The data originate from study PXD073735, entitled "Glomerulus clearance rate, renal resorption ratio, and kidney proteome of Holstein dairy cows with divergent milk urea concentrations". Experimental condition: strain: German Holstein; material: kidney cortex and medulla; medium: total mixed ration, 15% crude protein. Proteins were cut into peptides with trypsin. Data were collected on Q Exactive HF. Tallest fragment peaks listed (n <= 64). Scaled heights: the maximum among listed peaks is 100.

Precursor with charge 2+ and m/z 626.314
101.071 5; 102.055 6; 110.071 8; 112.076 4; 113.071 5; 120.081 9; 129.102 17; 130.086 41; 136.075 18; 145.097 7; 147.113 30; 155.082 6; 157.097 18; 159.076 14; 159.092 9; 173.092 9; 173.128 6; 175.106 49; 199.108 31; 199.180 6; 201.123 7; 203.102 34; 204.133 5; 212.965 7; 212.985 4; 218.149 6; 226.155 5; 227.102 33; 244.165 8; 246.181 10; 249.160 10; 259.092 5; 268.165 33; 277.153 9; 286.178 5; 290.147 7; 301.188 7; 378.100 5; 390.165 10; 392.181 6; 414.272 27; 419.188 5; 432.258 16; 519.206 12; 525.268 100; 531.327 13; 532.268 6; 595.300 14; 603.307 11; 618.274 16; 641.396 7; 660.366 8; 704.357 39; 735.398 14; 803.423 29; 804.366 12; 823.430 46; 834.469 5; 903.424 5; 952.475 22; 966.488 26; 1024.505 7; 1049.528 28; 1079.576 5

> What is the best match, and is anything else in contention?
TTPEYEVWVK
Probability: 99%

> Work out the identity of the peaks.
mz,ion
147.11,y1
246.18,y2
432.26,y3
531.33,y4
660.37,y5
823.43,y6
952.48,y7
1049.53,y8
525.27,y8²⁺
203.10,b2
129.10,y1-H2O
130.09,y1-NH3
175.11,a2
199.11,int. TP
227.10,int. PE
390.17,int. PEY
392.18,int. YEV
519.21,int. PEYE
618.27,int. PEYEV
102.06,immonium E
136.08,immonium Y
159.09,immonium W
Likely co-fragmented peptide: ATLYVTAIEDR (2+), giving b2 173.09, y2 290.15, y3 419.19, y4 532.27, y5 603.31, y6 704.36, y7 803.42, y8 966.49, y9 1079.58